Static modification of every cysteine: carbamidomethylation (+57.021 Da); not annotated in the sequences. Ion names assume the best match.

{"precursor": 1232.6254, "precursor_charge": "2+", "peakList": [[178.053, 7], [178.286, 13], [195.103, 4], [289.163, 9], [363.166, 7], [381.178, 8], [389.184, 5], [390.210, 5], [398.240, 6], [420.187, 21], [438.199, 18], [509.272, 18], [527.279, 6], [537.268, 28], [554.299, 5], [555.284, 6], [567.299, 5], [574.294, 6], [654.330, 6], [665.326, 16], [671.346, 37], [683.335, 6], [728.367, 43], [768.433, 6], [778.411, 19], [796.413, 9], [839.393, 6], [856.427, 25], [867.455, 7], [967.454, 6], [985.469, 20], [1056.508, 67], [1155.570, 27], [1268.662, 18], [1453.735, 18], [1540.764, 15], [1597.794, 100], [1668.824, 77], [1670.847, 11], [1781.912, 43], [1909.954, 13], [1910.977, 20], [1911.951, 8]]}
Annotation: 1597.79 y17 | 1668.82 y18 | 1056.51 y11 | 1781.91 y19 | 728.37 y8 | 671.35 y7 | 537.27 b6-18 | 1155.57 y12 | 856.43 y9 | 985.47 y10 | 778.41 b8-18 | 438.20 b5-18 | 1453.74 y15 | 1268.66 y13 | 665.33 b7-18 | 1540.76 y16 | 1909.95 y20 | 796.41 b8 | 289.16 y3 | 381.18 b4-18 | 867.46 b9 | 683.34 b7 | 398.24 int. GVQL | 967.45 y10-18 | 574.29 y6 | 555.28 b6 | 839.39 y9-17 | 527.28 a6 | 390.21 y4
Hits: {"EPATGVQLAGSGQLVAEQGPPSTGGR": "99%"}
PTMs: none
Elemental formula: C103H170N32O38
Monoisotopic mass: 2463.2354 Da
Explained intensity: 83%
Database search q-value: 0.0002
Source protein: Scm polycomb group protein like 2 (Scml2, A0A571BDL9)
Protein's organism: Mus musculus

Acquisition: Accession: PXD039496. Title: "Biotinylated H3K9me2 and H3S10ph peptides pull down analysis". Origin (species): Mus musculus. Recorded for this sample: strain: EGFP-SSC cell line; material: spermatogonial stem cell lysate; treatment: H3S10ph peptide bait; time: 48 h differentiation co-culture; extract: biotin-streptavidin peptide pull-down, on-bead digest. The protease here was trypsin. Data acquired on Orbitrap Fusion Lumos. Processing: isotope clusters collapsed and converted to charge 1; other peaks left as measured.